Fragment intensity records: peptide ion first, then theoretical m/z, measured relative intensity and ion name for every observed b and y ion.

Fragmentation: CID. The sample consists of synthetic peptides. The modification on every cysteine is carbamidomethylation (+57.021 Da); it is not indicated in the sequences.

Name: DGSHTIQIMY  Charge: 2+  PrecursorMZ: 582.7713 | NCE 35
173.056 (int. 1) <b2>
182.081 (int. 12) <y1>
260.088 (int. 1) <b3>
306.143 (int. 1) <b6^2>
313.122 (int. 27) <y2>
370.172 (int. 1) <b7^2>
397.147 (int. 1) <b4>
426.714 (int. 41) <b8^2>
453.231 (int. 1) <y7^2>
492.234 (int. 100) <b9^2>
498.194 (int. 1) <b5>
525.258 (int. 1) <y9^2>
554.264 (int. 7) <y4>
611.278 (int. 4) <b6>
667.348 (int. 1) <y5>
739.337 (int. 17) <b7>
768.396 (int. 1) <y6>
852.421 (int. 78) <b8>
905.455 (int. 1) <y7>
983.461 (int. 38) <b9>
992.487 (int. 1) <y8>
1049.508 (int. 1) <y9>

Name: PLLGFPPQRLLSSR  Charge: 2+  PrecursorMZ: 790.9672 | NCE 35
262.151 (int. 13) <y2>
324.228 (int. 21) <b3>
349.183 (int. 9) <y3>
381.250 (int. 48) <b4>
430.259 (int. 9) <y7^2>
462.267 (int. 32) <y4>
503.795 (int. 27) <b9^2>
527.312 (int. 80) <y9^2>
528.318 (int. 95) <b5>
560.337 (int. 15) <b10^2>
575.351 (int. 100) <y5>
625.371 (int. 28) <b6>
629.357 (int. 39) <y11^2>
660.395 (int. 58) <b12^2>
685.899 (int. 69) <y12^2>
703.911 (int. 19) <b13^2>
722.424 (int. 20) <b7>
731.452 (int. 36) <y6>
742.441 (int. 30) <y13^2>
850.482 (int. 11) <b8>
859.511 (int. 11) <y7>
956.564 (int. 26) <y8>
1006.583 (int. 18) <b9>
1053.616 (int. 64) <y9>
1119.667 (int. 19) <b10>
1200.685 (int. 7) <y10>
1232.751 (int. 23) <b11>
1257.706 (int. 6) <y11>
1319.783 (int. 10) <b12>
1370.790 (int. 4) <y12>
1406.815 (int. 61) <b13>
1483.874 (int. 2) <y13>

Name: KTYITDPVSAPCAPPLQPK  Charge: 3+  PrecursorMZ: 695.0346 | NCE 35
197.110 (int. 1) <b3^2>
230.150 (int. 1) <b2>
243.158 (int. 1) <y4^2>
244.166 (int. 4) <y2>
291.684 (int. 1) <y5^2>
304.176 (int. 1) <b5^2>
340.211 (int. 7) <y6^2>
372.224 (int. 2) <y3>
375.729 (int. 1) <y7^2>
393.213 (int. 1) <b3>
410.216 (int. 1) <b7^2>
455.744 (int. 1) <y8^2>
459.750 (int. 1) <b8^2>
485.308 (int. 1) <y4>
503.266 (int. 2) <b9^2>
504.271 (int. 100) <y9^2>
506.297 (int. 3) <b4>
538.785 (int. 6) <b10^2>
539.789 (int. 13) <y10^2>
582.361 (int. 4) <y5>
583.305 (int. 3) <y11^2>
587.311 (int. 3) <b11^2>
607.345 (int. 3) <b5>
667.326 (int. 10) <b12^2>
679.414 (int. 38) <y6>
681.366 (int. 8) <y13^2>
702.845 (int. 2) <b13^2>
722.372 (int. 4) <b6>
738.879 (int. 1) <y14^2>
750.451 (int. 8) <y7>
751.371 (int. 5) <b14^2>
789.403 (int. 3) <y15^2>
819.425 (int. 3) <b7>
845.945 (int. 1) <y16^2>
856.440 (int. 7) <b16^2>
910.482 (int. 4) <y8>
918.493 (int. 8) <b8>
920.469 (int. 29) <b17^2>
927.477 (int. 1) <y17^2>
968.995 (int. 1) <b18^2>
978.001 (int. 1) <y18^2>
1005.525 (int. 5) <b9>
1007.534 (int. 27) <y9>
1076.562 (int. 45) <b10>
1078.571 (int. 8) <y10>
1165.603 (int. 2) <y11>
1173.615 (int. 1) <b11>
1333.646 (int. 1) <b12>
1361.725 (int. 1) <y13>
1404.683 (int. 2) <b13>
1853.947 (int. 1) <y17>

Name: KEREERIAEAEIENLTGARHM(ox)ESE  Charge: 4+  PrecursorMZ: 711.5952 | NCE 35
224.782 (int. 1) <b5^3>
235.092 (int. 2) <y2>
258.145 (int. 1) <b2>
268.782 (int. 1) <y6^3>
272.148 (int. 1) <b4^2>
276.816 (int. 2) <b6^3>
292.461 (int. 1) <y7^3>
311.468 (int. 1) <y8^3>
314.510 (int. 1) <b7^3>
324.618 (int. 1) <y5^2>
338.189 (int. 1) <b8^3>
345.150 (int. 1) <y9^3>
364.135 (int. 2) <y3>
381.204 (int. 1) <b9^3>
382.845 (int. 1) <y10^3>
402.669 (int. 1) <y6^2>
404.883 (int. 2) <b10^3>
414.246 (int. 4) <b3>
414.720 (int. 4) <b6^2>
438.187 (int. 2) <y7^2>
447.897 (int. 2) <b11^3>
463.874 (int. 1) <y12^3>
466.698 (int. 4) <y8^2>
471.262 (int. 1) <b7^2>
485.591 (int. 5) <b12^3>
506.780 (int. 2) <b8^2>
511.170 (int. 4) <y4>
517.222 (int. 7) <y9^2>
528.606 (int. 5) <b13^3>
543.289 (int. 14) <b4>
544.583 (int. 4) <y14^3>
566.620 (int. 13) <b14^3>
568.262 (int. 3) <y15^3>
571.302 (int. 7) <b9^2>
573.764 (int. 6) <y10^2>
604.315 (int. 10) <b15^3>
611.276 (int. 3) <y16^3>
630.786 (int. 8) <y11^2>
637.997 (int. 25) <b16^3>
648.229 (int. 12) <y5>
671.341 (int. 39) <b11^2>
672.331 (int. 11) <b5>
672.649 (int. 11) <y18^3>
680.683 (int. 8) <b18^3>
727.884 (int. 15) <b12^2>
732.717 (int. 23) <b19^3>
751.849 (int. 2) <y13^2>
767.697 (int. 27) <y20^3>
778.403 (int. 27) <b20^3>
792.405 (int. 49) <b13^2>
804.331 (int. 5) <y6>
810.712 (int. 2) <y21^3>
816.370 (int. 2) <y14^2>
827.415 (int. 15) <b21^3>
828.432 (int. 13) <b6>
849.426 (int. 100) <b14^2>
851.889 (int. 5) <y15^2>
862.745 (int. 4) <y22^3>
870.429 (int. 15) <b22^3>
875.368 (int. 5) <y7>
899.440 (int. 7) <b23^3>
905.759 (int. 15) <y23^3>
905.968 (int. 15) <b15^2>
916.410 (int. 2) <y16^2>
932.389 (int. 21) <y8>
941.516 (int. 2) <b7>
951.929 (int. 3) <y17^2>
956.492 (int. 3) <b16^2>
985.003 (int. 3) <b17^2>
1008.471 (int. 10) <y18^2>
1012.553 (int. 1) <b8>
1020.521 (int. 3) <b18^2>
1033.437 (int. 16) <y9>
1086.521 (int. 1) <y19^2>
1098.572 (int. 2) <b19^2>
1141.596 (int. 1) <b9>
1146.521 (int. 2) <y10>
1212.633 (int. 1) <b10>
1215.564 (int. 1) <y21^2>
1240.619 (int. 1) <b21^2>
1260.564 (int. 1) <y11>
1293.614 (int. 1) <y22^2>
1341.676 (int. 1) <b11>
1348.656 (int. 1) <b23^2>
1389.606 (int. 1) <y12>
1502.690 (int. 1) <y13>

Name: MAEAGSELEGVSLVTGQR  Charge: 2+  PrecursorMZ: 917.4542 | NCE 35
303.178 (int. 1) <y2>
332.127 (int. 1) <b3>
360.199 (int. 9) <y3>
403.165 (int. 1) <b4>
458.764 (int. 1) <y9^2>
460.186 (int. 1) <b5>
461.247 (int. 34) <y4>
523.285 (int. 1) <y10^2>
547.218 (int. 1) <b6>
560.315 (int. 25) <y5>
644.349 (int. 1) <y12^2>
673.399 (int. 21) <y6>
676.261 (int. 7) <b7>
687.865 (int. 1) <y13^2>
716.376 (int. 1) <y14^2>
751.894 (int. 4) <y15^2>
760.431 (int. 100) <y7>
789.345 (int. 12) <b8>
816.415 (int. 7) <y16^2>
851.934 (int. 2) <y17^2>
859.500 (int. 13) <y8>
916.521 (int. 1) <y9>
975.409 (int. 9) <b10>
1045.564 (int. 34) <y10>
1074.477 (int. 56) <b11>
1158.648 (int. 25) <y11>
1161.509 (int. 12) <b12>
1274.593 (int. 10) <b13>
1287.690 (int. 8) <y12>
1373.662 (int. 24) <b14>
1374.722 (int. 11) <y13>
1431.744 (int. 12) <y14>
1474.709 (int. 9) <b15>
1502.781 (int. 3) <y15>
1531.731 (int. 1) <b16>
1631.823 (int. 1) <y16>
1659.789 (int. 5) <b17>

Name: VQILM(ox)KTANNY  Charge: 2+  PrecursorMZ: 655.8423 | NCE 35
228.134 (int. 29) <b2>
296.124 (int. 8) <y2>
341.218 (int. 24) <b3>
365.220 (int. 1) <b6^2>
410.167 (int. 10) <y3>
429.195 (int. 2) <y7^2>
451.262 (int. 3) <b8^2>
454.302 (int. 12) <b4>
481.204 (int. 7) <y4>
508.284 (int. 9) <b9^2>
542.279 (int. 22) <y9^2>
565.305 (int. 100) <b10^2>
582.252 (int. 7) <y5>
601.338 (int. 22) <b5>
606.308 (int. 6) <y10^2>
710.347 (int. 17) <y6>
729.433 (int. 7) <b6>
830.480 (int. 11) <b7>
857.382 (int. 26) <y7>
901.518 (int. 19) <b8>
970.466 (int. 40) <y8>
1015.560 (int. 19) <b9>
1083.550 (int. 47) <y9>
1129.603 (int. 2) <b10>
1211.609 (int. 1) <y10>

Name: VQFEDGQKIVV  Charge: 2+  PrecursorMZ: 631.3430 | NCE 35
217.155 (int. 8) <y2>
228.134 (int. 4) <b2>
330.239 (int. 1) <y3>
375.203 (int. 2) <b3>
444.245 (int. 1) <y8^2>
458.334 (int. 4) <y4>
466.727 (int. 4) <b8^2>
504.245 (int. 3) <b4>
517.779 (int. 2) <y9^2>
523.269 (int. 56) <b9^2>
572.803 (int. 100) <b10^2>
581.809 (int. 1) <y10^2>
586.392 (int. 1) <y5>
619.272 (int. 2) <b5>
643.414 (int. 2) <y6>
676.294 (int. 1) <b6>
758.441 (int. 2) <y7>
804.352 (int. 7) <b7>
887.483 (int. 2) <y8>
932.447 (int. 8) <b8>
1034.552 (int. 11) <y9>
1045.531 (int. 32) <b9>
1144.600 (int. 2) <b10>
1162.610 (int. 1) <y10>